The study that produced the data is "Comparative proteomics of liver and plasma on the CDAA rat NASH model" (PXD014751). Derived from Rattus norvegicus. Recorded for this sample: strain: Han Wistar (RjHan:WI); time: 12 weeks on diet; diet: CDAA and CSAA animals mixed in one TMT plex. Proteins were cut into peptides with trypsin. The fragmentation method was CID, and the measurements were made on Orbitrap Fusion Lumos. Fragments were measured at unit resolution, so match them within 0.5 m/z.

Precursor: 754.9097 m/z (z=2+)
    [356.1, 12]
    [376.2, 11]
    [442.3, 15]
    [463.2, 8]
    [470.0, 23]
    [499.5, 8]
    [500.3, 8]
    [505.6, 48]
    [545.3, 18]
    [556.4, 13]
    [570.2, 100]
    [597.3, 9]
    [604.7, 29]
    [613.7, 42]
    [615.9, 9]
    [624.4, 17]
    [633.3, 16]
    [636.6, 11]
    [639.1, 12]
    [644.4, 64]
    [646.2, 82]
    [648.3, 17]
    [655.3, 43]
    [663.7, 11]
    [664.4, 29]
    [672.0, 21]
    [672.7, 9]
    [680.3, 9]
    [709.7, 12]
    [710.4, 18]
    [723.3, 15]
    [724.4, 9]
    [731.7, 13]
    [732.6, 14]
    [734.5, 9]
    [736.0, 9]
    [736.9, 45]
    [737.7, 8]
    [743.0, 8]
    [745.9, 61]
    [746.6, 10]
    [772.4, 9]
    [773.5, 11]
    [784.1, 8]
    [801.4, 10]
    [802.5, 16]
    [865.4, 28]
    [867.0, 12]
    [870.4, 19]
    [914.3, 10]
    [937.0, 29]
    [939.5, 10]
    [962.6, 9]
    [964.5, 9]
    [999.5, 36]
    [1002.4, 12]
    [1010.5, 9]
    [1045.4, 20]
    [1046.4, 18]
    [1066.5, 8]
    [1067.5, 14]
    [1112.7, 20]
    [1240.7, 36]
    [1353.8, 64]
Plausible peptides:
#1 [+229.1629]-SVEVPEELQLH 0.99
Molecular formula: C64[13C]4H110N15[15N]O22; Calculated monoisotopic mass: 1507.8085 Da; Precursor error: -2.4 ppm; Explained intensity: 26%; Bonds covered: 7 of 10; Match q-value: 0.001; Source protein: 2-oxoadipate dehydrogenase complex component E1 (Dhtkd1, Q4KLP0); Location: 538-548; Neutral mass: 1507.805 Da; Termini: one end was not made by the enzyme
Fragment annotation:
    [356.1, 12] none
    [376.2, 11] none
    [442.3, 15] none
    [463.2, 8] none
    [470.0, 23] none
    [499.5, 8] none
    [500.3, 8] none
    [505.6, 48] none
    [545.3, 18] b3+
    [556.4, 13] none
    [570.2, 100] none
    [597.3, 9] none
    [604.7, 29] none
    [613.7, 42] none
    [615.9, 9] none
    [624.4, 17] none
    [633.3, 16] none
    [636.6, 11] none
    [639.1, 12] none
    [644.4, 64] b4+
    [646.2, 82] none
    [648.3, 17] none
    [655.3, 43] none
    [663.7, 11] none
    [664.4, 29] none
    [672.0, 21] none
    [672.7, 9] none
    [680.3, 9] none
    [709.7, 12] none
    [710.4, 18] none
    [723.3, 15] none
    [724.4, 9] none
    [731.7, 13] none
    [732.6, 14] none
    [734.5, 9] none
    [736.0, 9] none
    [736.9, 45] none
    [737.7, 8] none
    [743.0, 8] none
    [745.9, 61] p-H2O++
    [746.6, 10] none
    [772.4, 9] none
    [773.5, 11] none
    [784.1, 8] none
    [801.4, 10] none
    [802.5, 16] none
    [865.4, 28] y7+
    [867.0, 12] none
    [870.4, 19] b6+
    [914.3, 10] none
    [937.0, 29] none
    [939.5, 10] none
    [962.6, 9] none
    [964.5, 9] y8+
    [999.5, 36] b7+
    [1002.4, 12] none
    [1010.5, 9] none
    [1045.4, 20] none
    [1046.4, 18] none
    [1066.5, 8] none
    [1067.5, 14] none
    [1112.7, 20] b8+
    [1240.7, 36] b9+
    [1353.8, 64] b10+